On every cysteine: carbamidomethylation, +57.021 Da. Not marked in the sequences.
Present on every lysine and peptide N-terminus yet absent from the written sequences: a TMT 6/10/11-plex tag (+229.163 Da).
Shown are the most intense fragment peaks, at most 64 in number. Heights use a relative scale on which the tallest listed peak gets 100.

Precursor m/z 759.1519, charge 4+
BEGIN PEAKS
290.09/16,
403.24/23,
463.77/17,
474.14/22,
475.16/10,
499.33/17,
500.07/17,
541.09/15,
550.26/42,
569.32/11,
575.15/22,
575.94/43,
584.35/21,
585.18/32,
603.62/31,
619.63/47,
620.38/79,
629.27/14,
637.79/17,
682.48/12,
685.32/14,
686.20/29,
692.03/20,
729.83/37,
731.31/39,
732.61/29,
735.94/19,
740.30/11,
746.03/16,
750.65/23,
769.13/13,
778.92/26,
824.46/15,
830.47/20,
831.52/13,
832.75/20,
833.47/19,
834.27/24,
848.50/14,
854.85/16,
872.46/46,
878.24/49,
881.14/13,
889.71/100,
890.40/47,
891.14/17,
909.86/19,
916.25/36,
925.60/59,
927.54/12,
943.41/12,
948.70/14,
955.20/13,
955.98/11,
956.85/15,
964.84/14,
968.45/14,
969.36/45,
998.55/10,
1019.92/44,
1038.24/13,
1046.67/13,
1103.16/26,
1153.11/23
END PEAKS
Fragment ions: 889.71: y15++ | 731.31: y6+ | 403.24: y3+ | 474.14: y4+ | 830.47: y7+ | 832.75: y14++ | 891.14: b15-H2O++ | 290.09: y2+ | 968.45: y17++ | 964.84: b16++ | 831.52: y7+ M+1 | 682.48: b4+ | 943.41: y8+ | 569.32: b3+ | 740.30: y12++
Ranked matches:
1) ILLLDEATSALDAENEYLVQEALDR (0.99)
Modifications: only the fixed ones; Chemical formula: C130[13C]4H218N31[15N]O47; Calculated monoisotopic mass: 3032.5757 Da; Backbone bonds with an ion: 13 of 24; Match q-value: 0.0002; From protein: ATP-binding cassette sub-family B member 10, mitochondrial (ABCB10, Q9NRK6); Residues the ladder does not order: I1-L3, D5-T8, S9-A10, D12-A13, E14-E16, Q20-E21, D24-R25

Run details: Sample source (organism): Homo sapiens. Lysates reduced (TCEP), alkylated (iodoacetamide), SP3 on-bead Lys-C/trypsin digestion, TMT labelling, pooling, high-pH reversed-phase fractionation into 24 fractions; LC-MS/MS with FAIMS on Orbitrap Fusion. Experimental condition: material: cell line lysate. Digest: trypsin. The fragmentation method was CID, and the measurements were made on Orbitrap Fusion. Fragment masses are of low resolution, good to about 0.5 m/z.